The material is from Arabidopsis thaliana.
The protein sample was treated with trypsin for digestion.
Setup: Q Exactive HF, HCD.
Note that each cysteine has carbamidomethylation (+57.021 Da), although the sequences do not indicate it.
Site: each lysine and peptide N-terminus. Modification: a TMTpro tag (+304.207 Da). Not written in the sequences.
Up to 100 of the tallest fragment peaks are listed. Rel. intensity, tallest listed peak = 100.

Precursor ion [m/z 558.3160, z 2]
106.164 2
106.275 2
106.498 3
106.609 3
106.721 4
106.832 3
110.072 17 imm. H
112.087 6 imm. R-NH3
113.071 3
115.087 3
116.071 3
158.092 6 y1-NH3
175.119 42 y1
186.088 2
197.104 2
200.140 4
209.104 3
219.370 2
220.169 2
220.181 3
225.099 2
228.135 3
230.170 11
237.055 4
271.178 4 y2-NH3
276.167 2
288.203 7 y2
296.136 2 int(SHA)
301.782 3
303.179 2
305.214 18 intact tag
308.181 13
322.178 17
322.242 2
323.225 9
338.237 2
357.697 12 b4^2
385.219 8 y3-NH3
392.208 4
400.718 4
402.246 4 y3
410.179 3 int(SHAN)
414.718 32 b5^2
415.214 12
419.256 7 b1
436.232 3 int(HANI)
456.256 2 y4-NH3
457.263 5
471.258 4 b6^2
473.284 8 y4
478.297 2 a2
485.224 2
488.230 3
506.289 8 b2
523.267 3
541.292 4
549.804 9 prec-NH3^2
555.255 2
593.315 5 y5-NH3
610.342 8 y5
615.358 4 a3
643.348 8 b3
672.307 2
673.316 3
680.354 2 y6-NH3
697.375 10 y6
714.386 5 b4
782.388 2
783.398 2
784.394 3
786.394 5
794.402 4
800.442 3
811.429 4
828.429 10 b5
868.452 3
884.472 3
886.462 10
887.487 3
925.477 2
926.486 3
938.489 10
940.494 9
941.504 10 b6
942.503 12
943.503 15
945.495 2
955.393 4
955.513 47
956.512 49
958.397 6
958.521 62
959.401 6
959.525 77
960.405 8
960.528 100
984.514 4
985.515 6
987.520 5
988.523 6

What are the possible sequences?
NSHANIR
Certainty: confident, 99%
Other candidates: none

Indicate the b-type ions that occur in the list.
b1, b2, b3, b4, b5 and b6.